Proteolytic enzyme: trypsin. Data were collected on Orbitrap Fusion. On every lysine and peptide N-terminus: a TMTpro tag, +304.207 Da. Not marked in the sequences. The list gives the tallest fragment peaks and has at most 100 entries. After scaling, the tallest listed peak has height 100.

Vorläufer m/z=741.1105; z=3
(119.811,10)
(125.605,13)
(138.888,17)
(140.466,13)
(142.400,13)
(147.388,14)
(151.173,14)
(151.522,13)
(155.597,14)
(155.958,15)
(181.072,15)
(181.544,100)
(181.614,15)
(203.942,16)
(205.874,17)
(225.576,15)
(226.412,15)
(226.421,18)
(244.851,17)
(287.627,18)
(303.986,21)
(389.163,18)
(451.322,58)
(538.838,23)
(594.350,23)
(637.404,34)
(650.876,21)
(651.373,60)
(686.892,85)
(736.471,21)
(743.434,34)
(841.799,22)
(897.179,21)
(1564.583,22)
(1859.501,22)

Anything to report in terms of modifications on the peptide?
No reportable modification.

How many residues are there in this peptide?
A total of 11 residues.

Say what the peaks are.
451.32 y1, 594.35 b5²⁺, 637.40 y2, 651.37 b6²⁺, 686.89 b7²⁺, 736.47 y3, 743.43 b8²⁺

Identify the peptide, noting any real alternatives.
1. YKASENAIVWK (prob. 0.99)

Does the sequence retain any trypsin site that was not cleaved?
1 found, after K2.

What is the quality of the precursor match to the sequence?
The calculated m/z is 741.1102, so the error is +0.4 ppm.

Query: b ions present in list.
b5, b6, b7 and b8.

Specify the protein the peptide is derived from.
AP-2 complex subunit mu (Ap2m1, P84091), residues 344 to 354.